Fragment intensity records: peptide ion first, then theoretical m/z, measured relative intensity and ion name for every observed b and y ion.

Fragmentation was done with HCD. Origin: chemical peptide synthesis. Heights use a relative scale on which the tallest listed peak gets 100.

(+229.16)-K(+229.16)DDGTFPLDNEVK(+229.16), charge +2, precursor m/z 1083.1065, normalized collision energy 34
376.276 82 y1
475.344 38 y2
561.813 4 b6 2+
587.428 23 b1
604.387 10 y3
702.455 46 b2
718.430 86 y4
724.395 11 b9 2+
781.417 6 b10 2+
817.482 100 b3
833.457 13 y5
845.938 18 b11 2+
874.503 7 b4
895.472 6 b12 2+
975.551 18 b5
1043.593 48 y7
1122.620 29 b6
1190.662 10 y8
1332.756 6 b8
1348.731 23 y10
1447.783 21 b9
1463.758 8 y11
1690.869 5 b11

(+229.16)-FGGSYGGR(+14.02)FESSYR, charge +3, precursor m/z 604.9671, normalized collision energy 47
175.119 100 y1
338.182 14 y2
377.239 17 b1
425.214 11 y3
434.260 14 b2
491.282 32 b3
512.246 40 y4
578.314 49 b4
641.289 18 y5
651.327 4 b10 2+
690.321 3 y12 2+
718.831 3 y13 2+
738.359 2 b12 2+
741.377 8 b5
788.357 26 y6
855.420 7 b7

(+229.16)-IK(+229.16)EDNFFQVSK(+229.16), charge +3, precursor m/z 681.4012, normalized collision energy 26
343.254 3 b1
345.721 2 y4 2+
350.760 2 b2 2+
376.276 11 y1
415.281 7 b3 2+
419.255 2 y5 2+
463.308 56 y2
472.794 93 b4 2+
529.816 17 b5 2+
562.376 47 y3
603.350 45 b6 2+
676.884 65 b7 2+
690.435 36 y4
740.914 100 b8 2+
790.448 52 b9 2+
833.964 9 b10 2+
837.503 21 y5
850.475 8 y10 2+
1058.625 2 b5
1098.615 30 y7
1205.693 4 b6
1213.641 2 y8
1352.761 5 b7

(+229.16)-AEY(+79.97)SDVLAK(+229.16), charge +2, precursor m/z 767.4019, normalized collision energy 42
301.207 72 b1
376.276 100 y1
430.250 74 b2
447.313 76 y2
560.397 47 y3
659.465 37 y4
673.280 18 b3
760.312 10 b4
774.492 8 y5
861.524 8 y6
875.339 100 b5
974.407 29 b6
1087.491 17 b7
1104.554 3 y7
1158.528 6 b8

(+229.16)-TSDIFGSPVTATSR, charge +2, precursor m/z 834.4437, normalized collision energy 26
175.119 15 y1
262.151 4 y2
331.218 15 b1
363.199 4 y3
533.277 96 b3
535.283 5 y5
646.361 29 b4
731.405 18 y7
793.429 26 b5
818.437 12 y8
850.451 5 b6
875.458 21 y9
937.483 30 b7
1022.527 29 y10
1133.604 6 b9
1135.611 100 y11
1250.638 6 y12
1305.689 5 b11
1337.670 19 y13
1493.769 5 b13

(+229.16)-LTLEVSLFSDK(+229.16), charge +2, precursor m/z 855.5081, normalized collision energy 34
343.254 54 b1
376.276 100 y1
444.302 46 b2
491.303 15 y2
557.386 28 b3
578.335 32 y3
686.429 80 b4
725.403 34 y4
785.497 37 b5
838.487 15 y5
872.529 34 b6
925.519 40 y6
985.613 16 b7
1024.588 25 y7
1132.682 13 b8
1153.630 19 y8
1219.714 4 b9
1266.714 12 y9
1334.740 18 b10
1367.762 19 y10

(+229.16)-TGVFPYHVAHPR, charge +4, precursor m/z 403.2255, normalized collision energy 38
175.119 12 y1
205.119 1 y3 2+
272.172 30 y2
326.175 2 y8 3+
331.218 19 b1
358.701 30 y6 2+
388.239 100 b2
409.231 11 y3
440.233 5 y7 2+
480.268 49 y4
487.308 70 b3
488.759 3 y8 2+
579.336 41 y5
634.376 4 b4
716.395 15 y6
879.458 5 y7

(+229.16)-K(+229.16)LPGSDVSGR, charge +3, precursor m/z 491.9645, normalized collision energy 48
175.119 100 y1
232.140 11 y2
294.218 48 b1 2+
319.172 15 y3
350.760 20 b2 2+
418.241 77 y4
427.797 6 b4 2+
471.313 6 b5 2+
528.826 75 b6 2+
533.268 8 y5
587.428 12 b1
620.300 8 y6
650.387 4 b9 2+
677.321 13 y7
774.374 35 y8
887.458 9 y9